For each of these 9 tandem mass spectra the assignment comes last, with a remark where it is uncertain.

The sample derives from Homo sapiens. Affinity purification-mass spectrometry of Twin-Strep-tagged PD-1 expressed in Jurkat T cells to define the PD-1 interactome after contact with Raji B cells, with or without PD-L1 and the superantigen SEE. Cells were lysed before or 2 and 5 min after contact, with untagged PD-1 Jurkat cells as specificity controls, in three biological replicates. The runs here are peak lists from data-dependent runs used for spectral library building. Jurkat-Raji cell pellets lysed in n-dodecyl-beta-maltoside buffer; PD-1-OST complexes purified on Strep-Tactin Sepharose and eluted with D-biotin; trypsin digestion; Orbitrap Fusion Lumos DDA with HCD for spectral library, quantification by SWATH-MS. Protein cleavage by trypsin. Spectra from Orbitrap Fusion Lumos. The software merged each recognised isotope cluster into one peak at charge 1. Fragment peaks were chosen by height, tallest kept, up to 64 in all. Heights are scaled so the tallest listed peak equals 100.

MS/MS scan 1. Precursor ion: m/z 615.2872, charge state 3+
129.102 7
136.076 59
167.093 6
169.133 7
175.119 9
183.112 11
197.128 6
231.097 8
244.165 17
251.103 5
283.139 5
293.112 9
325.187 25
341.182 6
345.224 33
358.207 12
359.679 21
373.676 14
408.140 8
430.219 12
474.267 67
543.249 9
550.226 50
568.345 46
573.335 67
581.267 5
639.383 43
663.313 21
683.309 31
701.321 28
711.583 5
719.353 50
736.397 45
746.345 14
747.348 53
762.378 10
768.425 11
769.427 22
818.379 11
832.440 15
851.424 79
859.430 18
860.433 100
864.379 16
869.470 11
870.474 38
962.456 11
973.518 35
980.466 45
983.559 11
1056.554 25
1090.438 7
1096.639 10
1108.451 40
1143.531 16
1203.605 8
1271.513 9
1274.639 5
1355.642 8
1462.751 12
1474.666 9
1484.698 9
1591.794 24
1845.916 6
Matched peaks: 136.08 immonium Y | 175.12 y1 | 283.14 b2-NH3 | 293.11 internal-YE | 345.22 y3 | 408.14 internal-YED | 474.27 y4 | 543.25 b4 | 573.34 y5 | 683.31 b6-H2O | 701.32 b6 | 736.40 y6 | 851.42 y7 | 864.38 b7 | 962.46 y8-H2O | 980.47 y8 | 1090.44 b9-H2O | 1108.45 b9 | 1143.53 y9 | 1271.51 b10
Peptide call: NK[+57.0215]DQGTYEDYVEGLR 0.50 or [+57.0215]-NKDQGTYEDYVEGLR 0.20
Too few site-determining ions to place the modification firmly.

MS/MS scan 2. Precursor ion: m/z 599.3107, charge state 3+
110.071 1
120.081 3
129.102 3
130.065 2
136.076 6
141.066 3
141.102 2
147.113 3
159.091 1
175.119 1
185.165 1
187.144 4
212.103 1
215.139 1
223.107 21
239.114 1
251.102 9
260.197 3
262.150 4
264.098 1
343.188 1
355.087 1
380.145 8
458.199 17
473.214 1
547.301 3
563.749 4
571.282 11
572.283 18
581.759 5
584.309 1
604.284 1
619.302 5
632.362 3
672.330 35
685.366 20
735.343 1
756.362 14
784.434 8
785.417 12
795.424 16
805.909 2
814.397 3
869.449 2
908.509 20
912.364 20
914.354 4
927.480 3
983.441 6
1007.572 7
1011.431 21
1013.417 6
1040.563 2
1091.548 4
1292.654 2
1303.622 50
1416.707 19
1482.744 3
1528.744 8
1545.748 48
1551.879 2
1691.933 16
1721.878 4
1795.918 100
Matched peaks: 110.07 immonium H | 175.12 y1 | 262.15 y2 | 619.30 y5 | 756.36 y6 | 805.91 y13++ | 814.40 b6 | 869.45 y7 | 927.48 b7 | 1040.56 b8 | 1292.65 b10 | 1482.74 y12 | 1795.92 precursor
Peptide call: K[+57.0215]QELEEILHDLESR 0.20 or [+57.0215]-KQELEEILHDLESR 0.15
Too few site-determining ions to place the modification firmly.

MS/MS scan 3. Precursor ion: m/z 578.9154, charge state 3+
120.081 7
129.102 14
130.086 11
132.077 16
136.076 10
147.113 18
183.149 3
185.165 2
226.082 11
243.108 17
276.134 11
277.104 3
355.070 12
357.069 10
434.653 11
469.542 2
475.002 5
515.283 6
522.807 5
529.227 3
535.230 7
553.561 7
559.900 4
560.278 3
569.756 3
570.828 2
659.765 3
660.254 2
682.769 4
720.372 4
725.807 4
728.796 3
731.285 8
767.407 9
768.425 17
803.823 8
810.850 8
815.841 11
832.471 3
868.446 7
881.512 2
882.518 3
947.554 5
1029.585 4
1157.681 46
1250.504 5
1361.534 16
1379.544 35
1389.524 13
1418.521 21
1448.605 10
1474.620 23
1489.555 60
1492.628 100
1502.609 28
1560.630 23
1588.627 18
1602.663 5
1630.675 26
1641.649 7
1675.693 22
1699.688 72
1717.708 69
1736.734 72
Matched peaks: 120.08 immonium F | 129.10 y1-H2O | 130.09 y1-NH3 | 147.11 y1 | 226.08 b2-NH3 | 243.11 b2 | 720.37 y7 | 810.85 y14++ | 1250.50 y11 | 1361.53 y12-H2O | 1379.54 y12 | 1418.52 b12 | 1474.62 y13-H2O | 1489.56 b13 | 1492.63 y13 | 1560.63 a14 | 1588.63 b14 | 1602.66 y14-H2O
Peptide call: NQLEESEFTC[+57.0215]AAAVK and a calcium ion in place of two protons (+37.947 Da), position not fixed by the fragments 0.90

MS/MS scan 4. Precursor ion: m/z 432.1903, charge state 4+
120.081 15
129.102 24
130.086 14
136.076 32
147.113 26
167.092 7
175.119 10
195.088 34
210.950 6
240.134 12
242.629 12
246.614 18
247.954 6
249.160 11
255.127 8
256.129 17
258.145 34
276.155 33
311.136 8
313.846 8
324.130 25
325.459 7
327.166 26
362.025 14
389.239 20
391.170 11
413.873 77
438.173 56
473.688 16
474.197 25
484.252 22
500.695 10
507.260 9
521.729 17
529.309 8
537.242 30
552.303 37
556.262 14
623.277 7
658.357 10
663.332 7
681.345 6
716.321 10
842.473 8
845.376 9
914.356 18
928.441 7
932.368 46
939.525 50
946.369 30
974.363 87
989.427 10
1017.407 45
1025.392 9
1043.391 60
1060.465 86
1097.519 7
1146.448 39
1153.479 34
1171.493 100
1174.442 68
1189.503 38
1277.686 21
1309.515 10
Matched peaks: -
Peptide call: unknown

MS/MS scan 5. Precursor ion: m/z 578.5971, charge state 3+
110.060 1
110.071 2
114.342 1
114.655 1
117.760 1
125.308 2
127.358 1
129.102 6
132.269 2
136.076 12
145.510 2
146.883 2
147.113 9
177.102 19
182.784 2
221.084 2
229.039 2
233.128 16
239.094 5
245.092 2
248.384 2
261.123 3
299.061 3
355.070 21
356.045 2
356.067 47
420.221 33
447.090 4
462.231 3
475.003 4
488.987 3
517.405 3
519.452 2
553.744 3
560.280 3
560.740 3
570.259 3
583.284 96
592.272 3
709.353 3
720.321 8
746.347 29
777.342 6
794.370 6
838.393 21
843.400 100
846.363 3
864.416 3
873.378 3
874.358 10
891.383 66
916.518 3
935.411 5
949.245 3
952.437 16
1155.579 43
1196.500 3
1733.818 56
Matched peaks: 136.08 immonium Y | 233.13 internal-PY-CO | 261.12 internal-PY | 420.22 y4 | 462.23 b3 | 583.28 y5 | 720.32 b5 | 746.35 y6 | 777.34 b6 | 843.40 y7 | 873.38 b7-H2O | 874.36 b7-NH3 | 891.38 b7
Peptide call: KFE[+57.0215]EEGNPYYSSAR 0.50 or K[+57.0215]FEEEGNPYYSSAR 0.10 or KFEE[+57.0215]EGNPYYSSAR 0.05 or KFEEE[+57.0215]GNPYYSSAR 0.05
Too few site-determining ions to place the modification firmly.

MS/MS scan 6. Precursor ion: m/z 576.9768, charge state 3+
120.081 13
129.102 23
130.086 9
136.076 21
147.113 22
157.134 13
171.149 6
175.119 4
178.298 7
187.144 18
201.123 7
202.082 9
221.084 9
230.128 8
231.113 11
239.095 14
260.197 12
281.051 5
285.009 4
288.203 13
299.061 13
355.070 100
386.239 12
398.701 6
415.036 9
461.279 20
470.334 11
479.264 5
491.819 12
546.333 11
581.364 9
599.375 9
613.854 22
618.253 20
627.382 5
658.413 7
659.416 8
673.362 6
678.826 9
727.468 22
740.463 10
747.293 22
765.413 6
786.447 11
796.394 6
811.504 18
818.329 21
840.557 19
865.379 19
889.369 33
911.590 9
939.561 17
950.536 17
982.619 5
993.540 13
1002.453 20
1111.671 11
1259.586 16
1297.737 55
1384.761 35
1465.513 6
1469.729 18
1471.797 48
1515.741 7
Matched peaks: 120.08 immonium F | 129.10 y1-H2O | 130.09 y1-NH3 | 147.11 y1 | 187.14 y3++ | 260.20 y2 | 470.33 y4 | 491.82 y9++ | 581.36 y5-H2O | 599.38 y5 | 613.85 y11++ | 618.25 b6 | 678.83 b13++ | 727.47 y6 | 747.29 b7 | 818.33 b8 | 840.56 y7 | 889.37 b9 | 911.59 y8 | 982.62 y9 | 1002.45 b10 | 1111.67 y10 | 1259.59 b12 | 1297.74 y12 | 1384.76 y13 | 1469.73 b14
Peptide call: QFS[-18.0106]SADEAALKEPIIK 0.40 or QFSS[-18.0106]ADEAALKEPIIK 0.40 or QFSSAD[-18.0106]EAALKEPIIK 0.05
Too few site-determining ions to place the modification firmly.

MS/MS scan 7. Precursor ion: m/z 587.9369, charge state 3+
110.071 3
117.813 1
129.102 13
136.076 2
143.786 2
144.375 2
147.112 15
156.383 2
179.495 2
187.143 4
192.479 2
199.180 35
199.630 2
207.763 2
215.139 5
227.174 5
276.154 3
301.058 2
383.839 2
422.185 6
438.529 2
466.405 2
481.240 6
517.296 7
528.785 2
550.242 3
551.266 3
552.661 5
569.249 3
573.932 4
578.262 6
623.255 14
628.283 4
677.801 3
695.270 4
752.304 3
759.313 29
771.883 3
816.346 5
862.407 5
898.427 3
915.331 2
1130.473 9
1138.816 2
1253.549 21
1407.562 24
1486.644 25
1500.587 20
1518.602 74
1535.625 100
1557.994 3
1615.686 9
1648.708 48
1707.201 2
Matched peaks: 110.07 immonium H | 129.10 y1-H2O | 147.11 y1 | 199.18 a2 | 227.17 b2 | 276.15 y2 | 422.19 b7++ | 517.30 y4 | 550.24 y14+++ | 623.26 b11++ | 759.31 y13-H2O++ | 816.35 y14-NH3++ | 1130.47 b10 | 1407.56 y12 | 1486.64 b13 | 1518.60 y13-NH3 | 1535.63 y13 | 1615.69 b14 | 1648.71 y14
Peptide call: LIQSHPESAEDLQEK and a calcium ion in place of two protons (+37.947 Da), position not fixed by the fragments 0.90

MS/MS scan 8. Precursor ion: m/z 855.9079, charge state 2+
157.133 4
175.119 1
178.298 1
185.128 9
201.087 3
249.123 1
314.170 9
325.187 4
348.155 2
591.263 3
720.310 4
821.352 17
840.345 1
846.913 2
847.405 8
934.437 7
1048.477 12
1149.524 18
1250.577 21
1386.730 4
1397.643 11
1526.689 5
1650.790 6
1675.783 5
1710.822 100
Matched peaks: 157.13 a2 | 185.13 b2 | 201.09 internal-AE | 249.12 internal-FT | 314.17 b3 | 348.16 internal-AEF | 591.26 y4 | 720.31 y5 | 821.35 y6 | 934.44 y7 | 1048.48 y8 | 1149.52 y9 | 1250.58 y10 | 1397.64 y11 | 1526.69 y12
Peptide call: IAEFTTNLTEEEE[+57.0215]K 0.25 or IAEFTTNLTEEE[+57.0215]EK 0.20 or IAEFTTNLTEE[+57.0215]EEK 0.20
Too few site-determining ions to place the modification firmly.

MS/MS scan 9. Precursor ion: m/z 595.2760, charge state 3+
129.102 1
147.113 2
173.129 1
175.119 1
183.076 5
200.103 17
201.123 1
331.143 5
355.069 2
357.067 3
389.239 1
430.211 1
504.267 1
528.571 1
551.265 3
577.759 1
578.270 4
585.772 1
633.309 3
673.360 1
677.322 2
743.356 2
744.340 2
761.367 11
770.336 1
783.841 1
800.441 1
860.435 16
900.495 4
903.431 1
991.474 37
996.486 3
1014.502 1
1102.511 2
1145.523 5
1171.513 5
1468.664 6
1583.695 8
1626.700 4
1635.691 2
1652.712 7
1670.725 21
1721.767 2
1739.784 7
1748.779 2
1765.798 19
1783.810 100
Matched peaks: 173.13 a2 | 175.12 y1 | 201.12 b2 | 528.57 y13+++ | 673.36 y5 | 677.32 y11++ | 783.84 y13-NH3++ | 1468.66 y12 | 1583.70 y13 | 1652.71 y14-H2O | 1670.73 y14 | 1783.81 precursor
Peptide call: LSDDNTIGKEEIQQR with a calcium ion in place of two protons (+37.947 Da); the site is not settled 0.40